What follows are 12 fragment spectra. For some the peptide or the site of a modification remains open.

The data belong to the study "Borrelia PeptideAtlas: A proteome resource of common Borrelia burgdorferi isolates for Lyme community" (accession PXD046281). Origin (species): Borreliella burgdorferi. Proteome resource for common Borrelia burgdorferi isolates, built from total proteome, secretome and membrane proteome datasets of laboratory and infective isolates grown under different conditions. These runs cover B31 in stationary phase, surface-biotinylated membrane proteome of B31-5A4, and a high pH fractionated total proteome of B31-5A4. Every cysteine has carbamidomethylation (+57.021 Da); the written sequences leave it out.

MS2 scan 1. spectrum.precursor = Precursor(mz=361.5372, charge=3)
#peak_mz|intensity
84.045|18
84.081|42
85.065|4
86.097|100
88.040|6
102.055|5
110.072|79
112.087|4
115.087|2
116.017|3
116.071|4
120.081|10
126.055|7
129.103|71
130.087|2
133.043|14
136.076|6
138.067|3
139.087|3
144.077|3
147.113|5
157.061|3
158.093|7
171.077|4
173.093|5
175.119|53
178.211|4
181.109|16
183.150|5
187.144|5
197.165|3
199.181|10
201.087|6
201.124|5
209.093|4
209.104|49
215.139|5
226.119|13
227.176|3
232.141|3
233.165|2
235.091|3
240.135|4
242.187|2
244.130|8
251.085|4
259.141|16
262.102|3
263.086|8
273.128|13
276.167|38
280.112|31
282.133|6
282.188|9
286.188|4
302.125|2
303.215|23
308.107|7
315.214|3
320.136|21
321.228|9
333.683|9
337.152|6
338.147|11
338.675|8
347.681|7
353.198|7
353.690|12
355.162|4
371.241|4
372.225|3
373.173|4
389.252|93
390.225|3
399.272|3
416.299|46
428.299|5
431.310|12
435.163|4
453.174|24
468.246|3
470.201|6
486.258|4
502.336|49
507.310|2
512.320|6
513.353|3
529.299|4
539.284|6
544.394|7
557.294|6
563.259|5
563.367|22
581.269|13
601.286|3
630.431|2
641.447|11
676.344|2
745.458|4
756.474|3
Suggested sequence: KAT[Phospho]LSILTR [good] / KATLS[Phospho]ILTR [speculative]
Positional isomers that this scan does not fully resolve.
Intensity explained: 38%; Backbone bonds with an ion: 4 of 8
Fragment assignments (top candidate): y1 175.119; y2 276.167; y3 389.252; y4 502.336; b5 581.269; b6++ 347.681; y1-NH3 158.093; y2-NH3 259.141; y3-H2O 371.241; y3-NH3 372.225; b5-H2O 563.259; b5-H2O++ 282.133; b6-H2O 676.344; b6-H2O++ 338.675; int AT[Phospho]LS 453.174; immonium K-NH3 84.081; immonium L/I 86.097; immonium R-NH3 112.087

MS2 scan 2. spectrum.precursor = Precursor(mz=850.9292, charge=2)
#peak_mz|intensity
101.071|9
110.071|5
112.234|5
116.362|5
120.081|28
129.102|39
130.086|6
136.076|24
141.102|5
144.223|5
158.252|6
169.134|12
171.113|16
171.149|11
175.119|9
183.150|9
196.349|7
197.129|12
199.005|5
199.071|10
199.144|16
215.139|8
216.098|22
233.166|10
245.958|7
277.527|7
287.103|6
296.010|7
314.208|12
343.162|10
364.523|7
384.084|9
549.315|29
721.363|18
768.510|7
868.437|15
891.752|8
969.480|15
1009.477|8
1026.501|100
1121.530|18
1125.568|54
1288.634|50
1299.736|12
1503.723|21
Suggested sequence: no reliable match

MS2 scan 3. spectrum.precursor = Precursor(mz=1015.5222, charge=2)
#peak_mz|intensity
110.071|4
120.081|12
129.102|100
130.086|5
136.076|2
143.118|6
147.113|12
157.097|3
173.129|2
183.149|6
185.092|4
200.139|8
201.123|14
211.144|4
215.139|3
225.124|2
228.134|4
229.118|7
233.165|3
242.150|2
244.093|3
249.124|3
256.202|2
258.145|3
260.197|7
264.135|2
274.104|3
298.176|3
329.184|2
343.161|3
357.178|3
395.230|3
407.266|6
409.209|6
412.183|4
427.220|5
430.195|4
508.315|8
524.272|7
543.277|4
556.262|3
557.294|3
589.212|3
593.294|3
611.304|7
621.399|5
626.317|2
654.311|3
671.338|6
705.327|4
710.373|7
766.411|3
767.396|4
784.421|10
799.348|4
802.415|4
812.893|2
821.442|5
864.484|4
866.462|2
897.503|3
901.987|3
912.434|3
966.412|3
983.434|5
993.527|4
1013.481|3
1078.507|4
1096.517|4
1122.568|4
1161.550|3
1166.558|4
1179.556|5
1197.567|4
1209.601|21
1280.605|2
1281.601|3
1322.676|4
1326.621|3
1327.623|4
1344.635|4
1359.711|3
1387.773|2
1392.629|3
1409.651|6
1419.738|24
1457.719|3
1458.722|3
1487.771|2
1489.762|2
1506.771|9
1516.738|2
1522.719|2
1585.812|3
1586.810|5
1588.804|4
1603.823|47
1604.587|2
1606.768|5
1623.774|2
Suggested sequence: unknown

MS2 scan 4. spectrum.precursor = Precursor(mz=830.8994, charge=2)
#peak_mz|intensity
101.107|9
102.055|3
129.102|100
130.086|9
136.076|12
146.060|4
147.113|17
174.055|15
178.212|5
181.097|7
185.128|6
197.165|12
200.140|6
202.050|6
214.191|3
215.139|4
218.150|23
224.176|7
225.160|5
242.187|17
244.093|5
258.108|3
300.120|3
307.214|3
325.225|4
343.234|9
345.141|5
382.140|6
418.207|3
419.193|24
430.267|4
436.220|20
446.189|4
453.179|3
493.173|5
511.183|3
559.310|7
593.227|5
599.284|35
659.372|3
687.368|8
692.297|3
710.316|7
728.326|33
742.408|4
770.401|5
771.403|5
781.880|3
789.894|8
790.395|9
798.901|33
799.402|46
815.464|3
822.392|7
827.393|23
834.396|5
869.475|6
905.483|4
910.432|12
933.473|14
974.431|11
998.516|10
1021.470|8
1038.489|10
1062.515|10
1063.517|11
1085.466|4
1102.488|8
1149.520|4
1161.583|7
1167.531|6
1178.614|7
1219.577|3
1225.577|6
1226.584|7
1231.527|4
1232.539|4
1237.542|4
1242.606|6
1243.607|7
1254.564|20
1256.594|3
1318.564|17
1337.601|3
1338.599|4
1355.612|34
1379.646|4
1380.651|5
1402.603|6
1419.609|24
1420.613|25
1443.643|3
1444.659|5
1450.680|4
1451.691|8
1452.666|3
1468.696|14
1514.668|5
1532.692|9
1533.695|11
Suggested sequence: no confident match

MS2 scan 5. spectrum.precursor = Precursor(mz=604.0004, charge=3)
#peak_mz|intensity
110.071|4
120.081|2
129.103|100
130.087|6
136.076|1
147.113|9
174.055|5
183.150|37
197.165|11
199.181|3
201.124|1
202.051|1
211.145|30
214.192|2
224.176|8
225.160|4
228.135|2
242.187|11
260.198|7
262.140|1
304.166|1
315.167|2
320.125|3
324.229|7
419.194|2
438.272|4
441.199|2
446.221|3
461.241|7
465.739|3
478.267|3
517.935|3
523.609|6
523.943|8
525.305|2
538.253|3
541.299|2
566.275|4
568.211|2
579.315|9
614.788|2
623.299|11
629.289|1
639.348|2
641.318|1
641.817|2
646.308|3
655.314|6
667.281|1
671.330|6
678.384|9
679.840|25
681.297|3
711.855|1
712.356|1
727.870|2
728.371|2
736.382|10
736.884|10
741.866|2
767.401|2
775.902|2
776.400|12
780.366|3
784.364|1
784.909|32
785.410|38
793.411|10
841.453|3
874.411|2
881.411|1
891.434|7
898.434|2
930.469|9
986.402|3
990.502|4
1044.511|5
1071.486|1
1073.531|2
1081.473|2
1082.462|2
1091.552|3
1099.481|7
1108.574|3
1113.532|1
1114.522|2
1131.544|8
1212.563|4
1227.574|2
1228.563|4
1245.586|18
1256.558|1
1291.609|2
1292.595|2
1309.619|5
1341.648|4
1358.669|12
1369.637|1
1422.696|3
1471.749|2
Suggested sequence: no confident match

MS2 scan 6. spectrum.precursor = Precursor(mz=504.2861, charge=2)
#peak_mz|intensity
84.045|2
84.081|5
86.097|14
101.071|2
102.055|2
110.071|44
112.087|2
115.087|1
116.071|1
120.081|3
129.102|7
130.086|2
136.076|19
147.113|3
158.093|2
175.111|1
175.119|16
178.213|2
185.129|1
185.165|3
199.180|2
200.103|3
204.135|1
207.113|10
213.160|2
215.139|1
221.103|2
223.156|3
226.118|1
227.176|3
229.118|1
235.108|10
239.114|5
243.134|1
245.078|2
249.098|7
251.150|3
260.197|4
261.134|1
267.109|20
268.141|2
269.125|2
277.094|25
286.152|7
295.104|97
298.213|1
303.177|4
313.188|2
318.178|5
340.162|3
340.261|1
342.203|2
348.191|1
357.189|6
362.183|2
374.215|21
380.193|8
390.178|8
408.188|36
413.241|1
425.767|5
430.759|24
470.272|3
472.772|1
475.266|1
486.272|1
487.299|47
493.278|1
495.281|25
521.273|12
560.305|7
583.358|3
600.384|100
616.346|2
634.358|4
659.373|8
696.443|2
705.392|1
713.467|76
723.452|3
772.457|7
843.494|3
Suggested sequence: IIT[Phospho]LIAQR [firm]
Intensity explained: 61%; Backbone bonds with an ion: 6 of 7
Fragment assignments: y1 175.119; y2 303.177; y3 374.215; y4 487.299; y5 600.384; b2 227.176; b3 408.188; b4 521.273; b5 634.358; b6 705.392; y1-NH3 158.093; y2-NH3 286.152; y3-NH3 357.189; y4-NH3 470.272; y5-NH3 583.358; b3-H2O 390.178; b5-H2O 616.346; a2 199.180; a3 380.193; a4 493.278; precursor-H2O++ 495.281; int IA 185.129; int AQ 200.103; int IT[Phospho]-CO 267.109; int IT[Phospho]-H2O 277.094; int IT[Phospho] 295.104; int LIA 298.213; int IAQ 313.188; immonium Q-NH3 84.045; immonium L/I 86.097; immonium Q 101.071; immonium R-NH3 112.087

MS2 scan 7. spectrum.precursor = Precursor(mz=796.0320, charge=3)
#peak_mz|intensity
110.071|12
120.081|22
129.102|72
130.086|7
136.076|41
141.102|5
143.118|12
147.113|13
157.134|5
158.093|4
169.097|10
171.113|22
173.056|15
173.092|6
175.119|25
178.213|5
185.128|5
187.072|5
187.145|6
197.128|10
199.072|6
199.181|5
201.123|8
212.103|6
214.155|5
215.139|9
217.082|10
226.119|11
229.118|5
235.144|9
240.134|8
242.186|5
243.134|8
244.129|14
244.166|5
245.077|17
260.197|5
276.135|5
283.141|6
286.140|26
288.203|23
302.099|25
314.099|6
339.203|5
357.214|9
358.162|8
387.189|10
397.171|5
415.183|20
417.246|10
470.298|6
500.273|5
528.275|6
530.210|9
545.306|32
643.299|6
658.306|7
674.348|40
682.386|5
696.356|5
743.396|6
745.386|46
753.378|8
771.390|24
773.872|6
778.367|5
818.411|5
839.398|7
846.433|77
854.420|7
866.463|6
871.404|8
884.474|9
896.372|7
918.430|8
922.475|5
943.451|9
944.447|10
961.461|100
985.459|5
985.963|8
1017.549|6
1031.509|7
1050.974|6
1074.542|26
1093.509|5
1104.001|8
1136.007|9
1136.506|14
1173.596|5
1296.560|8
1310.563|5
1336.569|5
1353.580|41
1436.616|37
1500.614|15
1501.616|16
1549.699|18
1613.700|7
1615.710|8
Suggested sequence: IGDELDKIMGCIDT[Phospho]AEQEIR [firm]
Intensity explained: 32%; Backbone bonds with an ion: 12 of 19
Fragment assignments: y1 175.119; y2 288.203; y3 417.246; y4 545.306; y5 674.348; y6 745.386; y17++ 1050.974; b2 171.113; b3 286.140; b4 415.183; b6 643.299; b7 771.390; b8 884.474; y1-NH3 158.093; y8-H3PO4 943.451; y9-H2O 1136.506; b4-H2O 397.171; b7-H2O 753.378; b8-H2O 866.463; a2 143.118; a4 387.189; a7 743.396; int GDE 302.099; int LDK 357.214; int DEL 358.162; int LDKI 470.298; y8-H3PO4 isotope 944.447

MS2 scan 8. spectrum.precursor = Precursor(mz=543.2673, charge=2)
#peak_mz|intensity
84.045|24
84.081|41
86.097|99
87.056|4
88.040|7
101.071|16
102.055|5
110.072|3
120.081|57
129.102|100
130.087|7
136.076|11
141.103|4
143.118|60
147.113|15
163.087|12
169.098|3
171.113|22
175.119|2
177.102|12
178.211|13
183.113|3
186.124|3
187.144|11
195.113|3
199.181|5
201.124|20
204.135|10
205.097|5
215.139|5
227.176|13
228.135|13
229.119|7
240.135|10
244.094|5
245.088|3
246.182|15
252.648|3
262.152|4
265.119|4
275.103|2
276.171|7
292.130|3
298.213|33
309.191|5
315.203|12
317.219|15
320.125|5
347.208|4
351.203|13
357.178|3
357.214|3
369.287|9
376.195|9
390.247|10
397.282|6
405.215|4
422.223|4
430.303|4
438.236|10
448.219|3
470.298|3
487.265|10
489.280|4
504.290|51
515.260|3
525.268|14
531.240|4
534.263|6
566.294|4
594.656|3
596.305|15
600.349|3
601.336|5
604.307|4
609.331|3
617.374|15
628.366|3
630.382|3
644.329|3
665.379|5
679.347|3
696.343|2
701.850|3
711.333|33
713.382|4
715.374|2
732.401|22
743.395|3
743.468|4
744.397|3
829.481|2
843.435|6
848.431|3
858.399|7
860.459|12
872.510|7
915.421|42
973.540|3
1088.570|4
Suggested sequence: [Acetyl]-KGNFS[Phospho]IGIK [fair] / K[Acetyl]GNFS[Phospho]IGIK [speculative]
Positional isomers that this scan does not fully resolve.
Fragment assignments (top candidate): y1 147.113; y3 317.219; y4 430.303; b1 171.113; b2 228.135; y1-H2O 129.102; y1-NH3 130.087; a1 143.118; immonium K-NH3 84.081; immonium L/I 86.097; immonium N 87.056; immonium F 120.081

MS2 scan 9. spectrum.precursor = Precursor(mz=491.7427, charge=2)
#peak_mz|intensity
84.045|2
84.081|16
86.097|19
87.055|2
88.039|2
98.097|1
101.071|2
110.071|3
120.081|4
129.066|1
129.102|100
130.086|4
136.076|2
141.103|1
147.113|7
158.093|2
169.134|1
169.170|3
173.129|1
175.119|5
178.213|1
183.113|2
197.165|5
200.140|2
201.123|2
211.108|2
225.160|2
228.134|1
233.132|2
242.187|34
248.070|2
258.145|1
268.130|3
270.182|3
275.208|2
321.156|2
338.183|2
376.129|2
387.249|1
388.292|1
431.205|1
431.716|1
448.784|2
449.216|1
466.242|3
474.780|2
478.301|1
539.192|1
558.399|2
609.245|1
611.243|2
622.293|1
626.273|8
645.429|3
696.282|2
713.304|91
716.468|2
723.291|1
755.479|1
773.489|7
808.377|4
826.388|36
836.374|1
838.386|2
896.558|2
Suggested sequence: KLDT[Phospho]NRR [firm]
Intensity explained: 23%; Backbone bonds with an ion: 3 of 6
Fragment assignments: y1 175.119; y4 626.273; b2 242.187; b6 808.377; y1-NH3 158.093; y4-NH3 609.245; y5-H2O 723.291; y6-H2O 836.374; b2-NH3 225.160; immonium K-NH3 84.081; immonium L/I 86.097; immonium N 87.055; immonium D 88.039

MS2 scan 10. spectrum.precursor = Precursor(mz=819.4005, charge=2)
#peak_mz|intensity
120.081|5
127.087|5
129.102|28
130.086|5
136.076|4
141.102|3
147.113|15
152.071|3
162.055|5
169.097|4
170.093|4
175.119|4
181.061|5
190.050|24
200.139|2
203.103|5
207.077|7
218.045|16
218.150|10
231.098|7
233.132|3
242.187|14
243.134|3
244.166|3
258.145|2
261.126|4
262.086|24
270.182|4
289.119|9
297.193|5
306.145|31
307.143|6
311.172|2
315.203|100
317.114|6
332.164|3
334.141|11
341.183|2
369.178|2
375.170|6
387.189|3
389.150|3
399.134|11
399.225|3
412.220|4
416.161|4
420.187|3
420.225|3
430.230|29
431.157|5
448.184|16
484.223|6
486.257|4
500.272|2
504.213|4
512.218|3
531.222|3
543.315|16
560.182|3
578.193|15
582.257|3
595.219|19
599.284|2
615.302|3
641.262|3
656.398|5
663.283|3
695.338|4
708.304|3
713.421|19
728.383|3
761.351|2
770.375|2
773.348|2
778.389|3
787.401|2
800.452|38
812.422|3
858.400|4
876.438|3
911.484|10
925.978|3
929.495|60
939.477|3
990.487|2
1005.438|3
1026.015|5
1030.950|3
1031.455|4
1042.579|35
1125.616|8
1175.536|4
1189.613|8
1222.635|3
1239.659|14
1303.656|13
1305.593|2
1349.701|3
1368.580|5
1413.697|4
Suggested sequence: SVKDLKESVDY[Phospho]FK [tentative] / SVKDLKES[Phospho]VDYFK [tentative]
Positional isomers that this scan does not fully resolve.
Fragment assignments (top candidate): y1 147.113; b3 315.203; b4 430.230; b5 543.315; b7 800.452; y1-H2O 129.102; y1-NH3 130.086; b2-H2O 169.097; b3-H2O 297.193; b4-H2O 412.220; int DLKE 486.257; immonium F 120.081; immonium Y 136.076

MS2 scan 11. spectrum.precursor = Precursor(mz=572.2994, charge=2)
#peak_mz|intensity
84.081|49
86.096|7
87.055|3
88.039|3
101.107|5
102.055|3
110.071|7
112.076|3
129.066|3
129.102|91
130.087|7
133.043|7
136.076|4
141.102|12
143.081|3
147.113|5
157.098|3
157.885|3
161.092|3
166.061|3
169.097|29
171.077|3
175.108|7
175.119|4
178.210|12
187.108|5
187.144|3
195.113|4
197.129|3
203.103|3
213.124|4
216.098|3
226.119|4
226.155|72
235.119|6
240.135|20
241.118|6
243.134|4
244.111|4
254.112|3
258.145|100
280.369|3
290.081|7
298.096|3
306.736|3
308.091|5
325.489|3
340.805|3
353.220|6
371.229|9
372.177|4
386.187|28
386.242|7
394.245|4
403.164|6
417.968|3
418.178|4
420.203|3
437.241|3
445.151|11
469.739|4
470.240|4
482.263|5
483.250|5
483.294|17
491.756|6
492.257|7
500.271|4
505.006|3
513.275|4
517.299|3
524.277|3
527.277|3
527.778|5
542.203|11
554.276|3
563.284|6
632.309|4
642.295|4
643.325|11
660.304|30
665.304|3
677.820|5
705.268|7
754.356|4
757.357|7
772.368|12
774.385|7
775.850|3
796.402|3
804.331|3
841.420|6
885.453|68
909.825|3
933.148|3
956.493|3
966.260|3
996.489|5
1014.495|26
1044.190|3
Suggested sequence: none found

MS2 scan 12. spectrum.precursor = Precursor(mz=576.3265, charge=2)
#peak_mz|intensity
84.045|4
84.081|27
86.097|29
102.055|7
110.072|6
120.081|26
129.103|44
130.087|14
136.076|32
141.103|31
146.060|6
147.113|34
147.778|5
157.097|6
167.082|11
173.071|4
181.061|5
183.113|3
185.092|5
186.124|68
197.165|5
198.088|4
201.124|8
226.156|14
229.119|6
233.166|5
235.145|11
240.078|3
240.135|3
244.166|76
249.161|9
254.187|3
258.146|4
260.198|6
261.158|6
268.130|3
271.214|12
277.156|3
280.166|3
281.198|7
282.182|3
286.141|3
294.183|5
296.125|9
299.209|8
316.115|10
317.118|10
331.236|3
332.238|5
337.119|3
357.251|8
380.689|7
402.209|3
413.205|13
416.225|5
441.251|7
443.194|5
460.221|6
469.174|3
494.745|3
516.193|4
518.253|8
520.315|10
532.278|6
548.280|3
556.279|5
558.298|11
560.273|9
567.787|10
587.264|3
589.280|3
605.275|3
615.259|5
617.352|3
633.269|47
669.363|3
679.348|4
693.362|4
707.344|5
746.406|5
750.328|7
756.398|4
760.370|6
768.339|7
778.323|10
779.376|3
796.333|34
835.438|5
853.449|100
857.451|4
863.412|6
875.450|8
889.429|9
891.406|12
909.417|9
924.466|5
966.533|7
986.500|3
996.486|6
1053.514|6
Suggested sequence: unknown